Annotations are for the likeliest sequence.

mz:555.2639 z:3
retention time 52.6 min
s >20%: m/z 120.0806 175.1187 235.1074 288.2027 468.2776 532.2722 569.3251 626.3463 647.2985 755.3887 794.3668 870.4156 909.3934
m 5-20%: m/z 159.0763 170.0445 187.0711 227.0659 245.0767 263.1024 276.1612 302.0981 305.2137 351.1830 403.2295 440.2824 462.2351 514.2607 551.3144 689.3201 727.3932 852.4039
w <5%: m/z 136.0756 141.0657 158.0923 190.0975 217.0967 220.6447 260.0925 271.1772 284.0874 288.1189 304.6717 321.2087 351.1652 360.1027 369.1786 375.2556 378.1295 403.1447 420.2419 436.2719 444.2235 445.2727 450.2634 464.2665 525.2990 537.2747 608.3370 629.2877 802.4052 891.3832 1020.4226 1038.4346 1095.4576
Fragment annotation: 175.1187: y1; 288.2027: y2; 403.2295: y3; 532.2722: y4; 647.2985: y5; 794.3668: y6; 909.3934: y7; 1038.4346: y8; 1095.4576: y9; 468.2776: b1; 569.3251: b2; 626.3463: b3; 755.3887: b4; 870.4156: b5; 158.0923: y1-NH3; 271.1772: y2-NH3; 514.2607: y4-H2O; 629.2877: y5-H2O; 891.3832: y7-H2O; 1020.4226: y8-H2O; 551.3144: b2-H2O; 608.3370: b3-H2O; 852.4039: b5-H2O; 440.2824: a1; 727.3932: a4; 141.0657: internal-TG-H2O; 159.0763: internal-TG; 187.0711: internal-GE; 227.0659: internal-ED-H2O; 235.1074: internal-DF-CO; 245.0767: internal-ED; 263.1024: internal-DF; 284.0874: internal-GED-H2O; 288.1189: internal-TGE; 302.0981: internal-GED; 360.1027: internal-DED; 378.1295: internal-DFD; 403.1447: internal-TGED; 120.0806: F immonium; 136.0756: Y immonium; 305.2137: whole tag
Putative peptide: (tmtpro)-YTGEDFDEDLR [99%]
Modified residues: a TMTpro tag on the N-terminus
Formula: C66[13C]7H107N15[15N]2O27
Calculated mass: 1662.7698 Da
Precursor error: +0.1 ppm
Matched intensity: 88%
From protein: Cytoplasmic dynein 1 heavy chain 1 (Dync1h1, Q9JHU4)
Residues: 2965-2975
Precursor neutral mass: 1662.770 Da
Order not fixed by the main ion series: none

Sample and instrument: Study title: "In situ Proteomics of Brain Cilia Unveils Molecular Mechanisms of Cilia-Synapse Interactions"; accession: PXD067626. Material from Mus musculus was analysed. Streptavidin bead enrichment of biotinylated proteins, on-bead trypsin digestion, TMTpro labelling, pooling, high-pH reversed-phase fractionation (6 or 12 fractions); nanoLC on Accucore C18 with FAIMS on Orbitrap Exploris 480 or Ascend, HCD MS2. The sample: extract: streptavidin-enriched biotinylated proteins; fraction: fraction 1. The protein sample was treated with trypsin for digestion. MS/MS fragmentation: HCD.